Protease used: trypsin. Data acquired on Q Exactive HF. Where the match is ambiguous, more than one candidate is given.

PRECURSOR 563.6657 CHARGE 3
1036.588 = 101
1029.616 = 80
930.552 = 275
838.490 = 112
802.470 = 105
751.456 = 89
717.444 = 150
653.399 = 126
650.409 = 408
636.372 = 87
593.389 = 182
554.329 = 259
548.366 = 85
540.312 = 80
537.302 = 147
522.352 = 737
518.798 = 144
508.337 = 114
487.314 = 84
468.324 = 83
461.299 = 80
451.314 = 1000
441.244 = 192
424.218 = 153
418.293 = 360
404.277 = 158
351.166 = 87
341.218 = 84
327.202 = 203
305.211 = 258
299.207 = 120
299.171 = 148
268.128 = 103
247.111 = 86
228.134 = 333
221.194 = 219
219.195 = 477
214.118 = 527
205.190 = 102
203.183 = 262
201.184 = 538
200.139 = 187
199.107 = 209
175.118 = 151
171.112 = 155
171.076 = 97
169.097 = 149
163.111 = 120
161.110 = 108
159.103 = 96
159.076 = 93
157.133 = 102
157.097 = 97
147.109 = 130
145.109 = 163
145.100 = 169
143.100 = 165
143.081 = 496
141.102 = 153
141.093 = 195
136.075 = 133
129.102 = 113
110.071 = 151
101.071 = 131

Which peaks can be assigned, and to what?
451.314 = y1; 522.352 = y2; 593.389 = y3; 650.409 = y4; 751.456 = y5; 838.490 = y6; 1036.588 = y8; 518.798 = y8 2+; 143.081 = b2; 214.118 = b3; 327.202 = b4; 441.244 = b5; 554.329 = b6; 653.399 = b7; 424.218 = b5-NH3; 537.302 = b6-NH3; 636.372 = b7-NH3; 299.207 = a4; 299.171 = internal ALN; 341.218 = internal LNI; 305.211 = cleaved tag

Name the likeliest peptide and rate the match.
AAALNIVPTSTGAAK(+304.21) (99%)

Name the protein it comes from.
Glyceraldehyde-3-phosphate dehydrogenase (LOC123098850, A0A3B6JMT4), residues 279 to 293; the same sequence is also encoded elsewhere (other genes: 5).

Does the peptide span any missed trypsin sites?
No missed sites.